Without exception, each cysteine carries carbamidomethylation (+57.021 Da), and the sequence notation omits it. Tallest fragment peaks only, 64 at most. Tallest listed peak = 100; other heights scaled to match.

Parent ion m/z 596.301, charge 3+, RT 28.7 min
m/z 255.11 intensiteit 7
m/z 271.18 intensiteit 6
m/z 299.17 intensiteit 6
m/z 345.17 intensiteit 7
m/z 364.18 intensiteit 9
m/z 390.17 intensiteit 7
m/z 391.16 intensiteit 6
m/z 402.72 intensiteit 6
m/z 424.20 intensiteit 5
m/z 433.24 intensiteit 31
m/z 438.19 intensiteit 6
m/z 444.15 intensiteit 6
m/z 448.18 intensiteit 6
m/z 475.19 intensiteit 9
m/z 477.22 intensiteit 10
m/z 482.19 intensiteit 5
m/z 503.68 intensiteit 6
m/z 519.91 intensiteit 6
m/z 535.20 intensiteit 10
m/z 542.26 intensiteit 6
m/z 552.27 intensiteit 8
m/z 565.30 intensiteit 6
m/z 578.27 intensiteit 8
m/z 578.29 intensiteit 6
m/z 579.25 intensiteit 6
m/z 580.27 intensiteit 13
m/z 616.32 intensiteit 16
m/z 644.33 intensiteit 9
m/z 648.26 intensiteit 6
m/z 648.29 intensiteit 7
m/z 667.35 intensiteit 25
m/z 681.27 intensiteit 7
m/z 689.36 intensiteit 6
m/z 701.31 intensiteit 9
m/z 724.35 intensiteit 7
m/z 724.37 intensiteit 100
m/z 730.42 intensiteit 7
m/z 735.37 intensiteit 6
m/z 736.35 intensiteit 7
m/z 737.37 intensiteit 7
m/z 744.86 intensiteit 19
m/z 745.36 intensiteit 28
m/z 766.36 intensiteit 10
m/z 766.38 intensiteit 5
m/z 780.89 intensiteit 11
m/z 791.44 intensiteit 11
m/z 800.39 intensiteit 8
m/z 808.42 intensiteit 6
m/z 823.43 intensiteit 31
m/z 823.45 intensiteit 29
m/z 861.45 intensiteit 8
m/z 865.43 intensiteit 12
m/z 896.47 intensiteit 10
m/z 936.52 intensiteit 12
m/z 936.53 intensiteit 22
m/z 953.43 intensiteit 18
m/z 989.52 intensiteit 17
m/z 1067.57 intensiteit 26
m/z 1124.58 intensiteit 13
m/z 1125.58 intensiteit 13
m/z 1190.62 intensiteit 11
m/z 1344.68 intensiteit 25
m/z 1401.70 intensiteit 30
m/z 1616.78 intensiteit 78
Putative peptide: AVGASGGYGMLVGPHASQK
How sure: 0.99
PTMs: none | Elemental formula: C77H123N23O24S | Theoretical neutral mass: 1785.8832 Da | From protein: Circularly permuted ATP-grasp type 2 protein (CCNA_01674, A0A0H3C758) | Protein positions: 387-405 | Measured neutral mass: 1785.881 Da
Assigned peaks: 271.18: a4; 299.17: b4; 345.17: y3-NH3; 424.20: int(HASQ); 433.24: y4; 644.33: y12(2+); 667.35: y6; 724.37: y7; 736.35: y15-NH3(2+); 744.86: y15(2+); 745.36: y15(2+) iso1; 800.39: y17-NH3(2+); 823.43: y8; 936.53: y9; 1067.57: y10; 1124.58: y11; 1125.58: y11 iso1; 1344.68: y13; 1401.70: y14; 1616.78: y17

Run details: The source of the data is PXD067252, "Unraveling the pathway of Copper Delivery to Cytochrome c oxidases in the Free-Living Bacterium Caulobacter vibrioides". The sample analysed here came from Caulobacter vibrioides NA1000. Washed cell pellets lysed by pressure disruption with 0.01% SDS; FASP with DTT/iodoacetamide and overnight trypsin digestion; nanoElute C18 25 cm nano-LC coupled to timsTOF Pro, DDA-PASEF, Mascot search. Experimental condition: strain: NA1000; material: whole cells. Digest: trypsin. The spectra were recorded on timsTOF Pro.